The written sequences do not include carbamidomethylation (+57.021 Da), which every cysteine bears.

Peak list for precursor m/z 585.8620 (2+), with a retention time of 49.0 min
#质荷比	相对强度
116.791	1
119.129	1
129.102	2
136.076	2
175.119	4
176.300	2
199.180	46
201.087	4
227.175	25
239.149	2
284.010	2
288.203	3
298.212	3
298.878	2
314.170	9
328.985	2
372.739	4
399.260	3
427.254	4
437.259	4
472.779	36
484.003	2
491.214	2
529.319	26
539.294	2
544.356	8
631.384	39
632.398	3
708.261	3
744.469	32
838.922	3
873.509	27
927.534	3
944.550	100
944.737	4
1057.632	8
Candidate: ILAEISQKLR, firm
Modified residues: none | Calculated monoisotopic mass: 1169.7132 Da | Error: -3.2 ppm | Intensity explained: 91% | From protein: UPF0193 protein EVG1 (C22orf23, Q9BZE7) | Protein's organism: Homo sapiens | Order not shown by the fragments: Q7-K8
Assigned peaks: 175.119 is y1, 288.203 is y2, 544.356 is y4, 631.384 is y5, 744.469 is y6, 372.739 is y6^2, 873.509 is y7, 437.259 is y7^2, 944.550 is y8, 472.779 is y8^2, 1057.632 is y9, 529.319 is y9^2, 227.175 is b2, 298.212 is b3, 427.254 is b4, 199.180 is a2, 399.260 is a4, 201.087 is int. AE, 314.170 is int. LAE

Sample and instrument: Origin (species): Homo sapiens. Fragmented using HCD.